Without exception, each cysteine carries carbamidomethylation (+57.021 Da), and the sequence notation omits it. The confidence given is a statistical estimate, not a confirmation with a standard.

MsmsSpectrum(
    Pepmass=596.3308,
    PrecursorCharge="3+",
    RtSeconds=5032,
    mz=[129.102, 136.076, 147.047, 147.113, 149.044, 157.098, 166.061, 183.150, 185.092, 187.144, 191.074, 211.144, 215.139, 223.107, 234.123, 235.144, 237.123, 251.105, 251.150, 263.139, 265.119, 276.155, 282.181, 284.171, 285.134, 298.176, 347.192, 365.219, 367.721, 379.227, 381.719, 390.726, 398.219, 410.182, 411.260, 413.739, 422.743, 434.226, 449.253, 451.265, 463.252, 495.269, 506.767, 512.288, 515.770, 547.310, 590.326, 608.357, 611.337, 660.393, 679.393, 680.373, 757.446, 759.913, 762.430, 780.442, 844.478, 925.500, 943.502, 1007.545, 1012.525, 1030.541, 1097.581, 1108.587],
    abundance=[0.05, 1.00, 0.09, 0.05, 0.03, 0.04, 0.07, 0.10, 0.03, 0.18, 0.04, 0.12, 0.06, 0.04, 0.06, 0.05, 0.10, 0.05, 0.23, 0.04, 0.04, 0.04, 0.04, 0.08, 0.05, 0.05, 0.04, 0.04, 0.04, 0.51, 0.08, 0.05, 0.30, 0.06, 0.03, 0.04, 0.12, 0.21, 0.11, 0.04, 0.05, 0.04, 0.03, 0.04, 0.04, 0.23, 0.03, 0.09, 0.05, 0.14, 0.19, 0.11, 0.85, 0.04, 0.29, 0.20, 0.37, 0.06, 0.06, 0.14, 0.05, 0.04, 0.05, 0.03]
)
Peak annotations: 147.113 y1, 276.155 y2, 347.192 y3, 434.226 y4, 547.310 y5, 660.393 y6, 757.446 y7, 379.227 y7^2, 844.478 y8, 422.743 y8^2, 1007.545 y9, 1108.587 y10, 251.150 b2, 398.219 b3, 495.269 b4, 608.357 b5, 679.393 b6, 780.442 b7, 390.726 b7^2, 943.502 b8, 1030.541 b9, 515.770 b9^2, 129.102 y1-18, 413.739 y8-18^2, 759.913 y14-18^2, 762.430 b7-18, 381.719 b7-18^2, 925.500 b8-18, 463.252 b8-18^2, 1012.525 b9-18, 506.767 b9-18^2, 157.098 SP-28 internal, 183.150 PL-28 internal, 185.092 SP internal, 211.144 PL internal, 223.107 YS-28 internal, 237.123 TY-28 internal, 251.105 YS internal, 265.119 TY internal, 282.181 PLA internal, 285.134 HF internal, 298.176 SPL internal, 411.260 SPLI internal, 611.337 PLISAE internal, 136.076 Imm-Y
Top hit: IHFPLATYSPLISAEK
Confidence in the match: 99%
Modifications: none
Chemical formula: C85H131N19O23
Calculated mass: 1785.9665 Da
Mass error: +2.3 ppm
Bond coverage: 14 of 15
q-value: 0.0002
Protein match: Splicing factor 3B subunit 4 (WBGene00112300, A0A2A6D3X6)
Position in protein: 295-310
Neutral mass: 1785.971 Da

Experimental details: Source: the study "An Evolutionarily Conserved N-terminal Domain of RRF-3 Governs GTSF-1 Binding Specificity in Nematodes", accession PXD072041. Species in the dataset: Caenorhabditis briggsae and Pristionchus pacificus. Sample details: material: whole animals (gravid adults); genotype: wild type; treatment: IgG control (rabbit IgG); time: adult; extract: immunoprecipitation. Enzymatic digestion was performed using trypsin. Instrument: Q Exactive Plus (fragmentation by HCD).